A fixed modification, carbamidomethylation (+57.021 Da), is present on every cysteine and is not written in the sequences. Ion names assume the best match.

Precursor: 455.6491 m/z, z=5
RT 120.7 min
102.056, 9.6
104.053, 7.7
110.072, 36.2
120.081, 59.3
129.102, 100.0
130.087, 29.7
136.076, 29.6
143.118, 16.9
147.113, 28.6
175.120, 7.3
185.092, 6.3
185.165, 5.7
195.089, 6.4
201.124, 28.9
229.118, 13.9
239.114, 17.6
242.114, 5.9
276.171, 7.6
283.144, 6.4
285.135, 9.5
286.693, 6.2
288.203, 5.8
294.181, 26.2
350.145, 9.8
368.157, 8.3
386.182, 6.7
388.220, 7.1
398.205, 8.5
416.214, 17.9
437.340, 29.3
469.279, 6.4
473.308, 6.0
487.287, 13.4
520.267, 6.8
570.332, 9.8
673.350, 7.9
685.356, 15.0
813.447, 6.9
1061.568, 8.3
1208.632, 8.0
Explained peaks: y1 +K (147.113) | y2 +F (294.181) | y4 +LY (570.332) | y5 +D (685.356) | y6 +K (813.447) | y8 +TF (1061.568) | y9 +F (1208.632) | y10^2 +H (673.350) | b5 (487.287) | y1-18 (129.102) | y1-17 (130.087) | y2-18 (276.171) | b5-18 (469.279) | internal VE-28 (201.124) | internal VE (229.118) | internal TH (239.114) | internal HF (285.135) | internal ETH-18 (350.145) | internal ETH (368.157) | internal THF (386.182) | internal KTTG (388.220) | Imm-E (102.056) | Imm-H (110.072) | Imm-F (120.081) | Imm-Y (136.076)
What it could be:
  VKTTGIVETHFTFKDLYFK (0.98)
Calculated monoisotopic mass: 2273.2096 Da; Protein match: Guanine nucleotide-binding protein G(i) subunit alpha-3 (GNAI3, P08754); Residues: 179-197; Order not shown by the fragments: V1-G5, I6-T9, T12-F13, L16-Y17

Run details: The sample material stems from Homo sapiens. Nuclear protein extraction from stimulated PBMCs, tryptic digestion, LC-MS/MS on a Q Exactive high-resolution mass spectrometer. Sample details: material: peripheral blood mononuclear cells; treatment: inflammatory stimulation; extract: nuclear proteins; method: Q Exactive LC-MS/MS. Digestion protease: trypsin. Fragmentation mode: HCD.